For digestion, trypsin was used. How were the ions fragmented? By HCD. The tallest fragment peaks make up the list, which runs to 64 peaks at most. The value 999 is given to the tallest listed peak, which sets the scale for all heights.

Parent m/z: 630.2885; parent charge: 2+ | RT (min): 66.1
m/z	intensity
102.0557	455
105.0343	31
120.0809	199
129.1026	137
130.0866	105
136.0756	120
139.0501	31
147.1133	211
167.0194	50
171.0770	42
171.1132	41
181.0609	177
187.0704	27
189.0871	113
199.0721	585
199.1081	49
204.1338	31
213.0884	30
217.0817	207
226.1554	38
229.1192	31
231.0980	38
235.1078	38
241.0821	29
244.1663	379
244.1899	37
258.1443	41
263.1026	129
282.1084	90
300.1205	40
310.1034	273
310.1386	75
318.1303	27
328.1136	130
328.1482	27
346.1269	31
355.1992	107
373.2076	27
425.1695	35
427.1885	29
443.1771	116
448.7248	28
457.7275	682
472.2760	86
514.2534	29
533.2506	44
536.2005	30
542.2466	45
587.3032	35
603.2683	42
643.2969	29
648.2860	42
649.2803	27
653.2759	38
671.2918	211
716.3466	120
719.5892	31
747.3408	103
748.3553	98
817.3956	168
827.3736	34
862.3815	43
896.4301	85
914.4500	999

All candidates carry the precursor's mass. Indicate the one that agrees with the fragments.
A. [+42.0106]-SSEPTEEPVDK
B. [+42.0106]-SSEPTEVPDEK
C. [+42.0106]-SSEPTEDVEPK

The answer is C, [+42.0106]-SSEPTEDVEPK. b and y ions matched to peaks: 9 for A, 9 for B and 12 for C.

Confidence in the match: high, 99%
Interpreted peaks: 147.1133: y(1), 244.1663: y(2), 373.2076: y(3), 472.2760: y(4), 587.3032: y(5), 716.3466: y(6), 817.3956: y(7), 914.4500: y(8), 457.7275: y(8)^2, 217.0817: b(2), 346.1269: b(3), 443.1771: b(4), 129.1026: y(1)-H2O, 130.0866: y(1)-NH3, 226.1554: y(2)-H2O, 355.1992: y(3)-H2O, 896.4301: y(8)-H2O, 448.7248: y(8)-H2O^2, 199.0721: b(2)-H2O, 328.1136: b(3)-H2O, 425.1695: b(4)-H2O, 102.0557: a(1), 189.0871: a(2), 318.1303: a(3), 171.1132: int(PT-CO), 199.1081: int(PT), 213.0884: int(TE-H2O), 229.1192: int(VE), 231.0980: int(TE), 310.1386: int(EPT-H2O), 328.1482: int(EPT), 542.2466: int(PTEDV), 671.2918: int(PTEDVE)